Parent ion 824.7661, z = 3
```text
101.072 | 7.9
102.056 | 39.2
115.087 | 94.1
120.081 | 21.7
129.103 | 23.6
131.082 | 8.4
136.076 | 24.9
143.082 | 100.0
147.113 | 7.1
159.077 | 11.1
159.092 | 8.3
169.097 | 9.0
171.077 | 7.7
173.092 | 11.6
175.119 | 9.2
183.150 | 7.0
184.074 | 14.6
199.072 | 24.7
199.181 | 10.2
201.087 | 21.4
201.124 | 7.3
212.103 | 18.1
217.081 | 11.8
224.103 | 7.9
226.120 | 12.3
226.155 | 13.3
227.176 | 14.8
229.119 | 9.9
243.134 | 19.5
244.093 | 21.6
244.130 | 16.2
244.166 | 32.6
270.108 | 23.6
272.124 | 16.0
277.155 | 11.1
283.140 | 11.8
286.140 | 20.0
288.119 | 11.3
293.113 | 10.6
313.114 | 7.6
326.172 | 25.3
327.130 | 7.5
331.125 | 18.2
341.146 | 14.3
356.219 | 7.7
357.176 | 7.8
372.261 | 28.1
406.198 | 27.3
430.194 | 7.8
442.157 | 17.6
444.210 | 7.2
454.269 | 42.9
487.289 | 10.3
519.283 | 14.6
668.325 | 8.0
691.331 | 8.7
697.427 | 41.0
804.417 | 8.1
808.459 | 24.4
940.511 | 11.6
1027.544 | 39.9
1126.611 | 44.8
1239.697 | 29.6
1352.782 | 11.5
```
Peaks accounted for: y1 +K 147.113; y2 +P 244.166; y3 +K 372.261; y4 +D 487.289; y6 +PL 697.427; y8 +DQ 940.511; y9 +S 1027.544; y10 +V 1126.611; y11 +I 1239.697; y12 +L 1352.782; b2 +AA 143.082; b3 +E 272.124; b5 +SA 430.194; y1-H2O 129.103; y2-H2O 226.155; y7-NH3 808.459; b4-H2O 341.146; a2 115.087; a3 244.130; SA-CO internal 131.082; SA internal 159.077; AE-CO internal 173.092; ES-H2O internal 199.072; LL-CO internal 199.181; AE internal 201.087; DL-CO internal 201.124; ES internal 217.081; QP internal 226.120; LL internal 227.176; DL internal 229.119; LE internal 243.134; DQ internal 244.093; AES-H2O internal 270.108; YL internal 277.155; GDL internal 286.140; AES internal 288.119; EY internal 293.113; SDQ-H2O internal 313.114; PLD internal 326.172; SDQ internal 331.125; LLE internal 356.219; AGDL internal 357.176; LEY internal 406.198; PLDK internal 454.269; LLEY internal 519.283; immonium Q 101.072; immonium E 102.056; immonium Y 136.076
Top hit: AAESAGDLLEYLIVSDQPLDKPK [very high, 99%]
Elemental formula: C110H178N26O38; Theoretical neutral mass: 2471.2795 Da; Mass error: -1.2 ppm; Backbone bonds with an ion: 13 of 22; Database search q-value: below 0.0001; Organism: Neurospora crassa

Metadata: Organism(s): Neurospora crassa. Sample details: strain: FGSC 2489; genotype: wild type; medium: Vogel's salts, pre-grown on 2% sucrose; treatment: D-galacturonic acid + L-rhamnose; dose: 1 mM each; time: 2 minute. The protease used was trypsin. Instrument | Q Exactive.